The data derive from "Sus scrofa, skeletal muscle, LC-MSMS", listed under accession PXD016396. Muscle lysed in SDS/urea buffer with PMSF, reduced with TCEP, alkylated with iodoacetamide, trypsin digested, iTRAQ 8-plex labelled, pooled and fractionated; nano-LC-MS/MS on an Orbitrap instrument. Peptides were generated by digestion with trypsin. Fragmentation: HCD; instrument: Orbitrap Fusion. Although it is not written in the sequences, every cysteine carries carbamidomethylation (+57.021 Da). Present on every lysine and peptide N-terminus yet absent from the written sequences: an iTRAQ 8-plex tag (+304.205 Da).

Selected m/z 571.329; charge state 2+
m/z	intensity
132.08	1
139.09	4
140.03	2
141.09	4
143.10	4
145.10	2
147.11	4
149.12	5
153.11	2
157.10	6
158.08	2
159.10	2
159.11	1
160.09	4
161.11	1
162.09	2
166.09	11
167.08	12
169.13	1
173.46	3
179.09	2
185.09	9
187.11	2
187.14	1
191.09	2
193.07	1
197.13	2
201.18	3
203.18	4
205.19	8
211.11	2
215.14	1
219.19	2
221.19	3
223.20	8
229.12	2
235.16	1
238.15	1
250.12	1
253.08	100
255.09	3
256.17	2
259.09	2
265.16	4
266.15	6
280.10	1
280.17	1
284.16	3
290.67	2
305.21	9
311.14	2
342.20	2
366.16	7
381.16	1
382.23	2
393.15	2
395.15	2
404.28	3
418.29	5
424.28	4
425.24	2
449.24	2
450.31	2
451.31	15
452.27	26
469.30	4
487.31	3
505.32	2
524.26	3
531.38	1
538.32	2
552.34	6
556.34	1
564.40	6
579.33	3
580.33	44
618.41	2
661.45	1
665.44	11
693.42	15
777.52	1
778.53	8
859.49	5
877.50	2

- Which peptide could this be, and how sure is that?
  {"FQIPSVF": 0.90}

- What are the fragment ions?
  y1 = 166.09 | y2 = 265.16 | y4 = 449.24 | b1 = 452.27 | b2 = 580.33 | b3 = 693.42 | b5 = 877.50 | b5-H2O = 859.49 | a1 = 424.28 | a2 = 552.34 | a3 = 665.44 | internal PSV = 284.16

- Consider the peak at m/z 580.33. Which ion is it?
  The m/z 580.33 peak is b2, meaning the first 2 residues (FQ), charge 1+.

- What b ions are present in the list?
  b1, b2, b3 and b5.

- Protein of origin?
  BBSome complex member BBS5 (KLHL41, A0A8D0JKT1), residues 455 to 461; the same sequence is also encoded elsewhere (other genes: 3).

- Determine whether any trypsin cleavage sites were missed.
  There are none.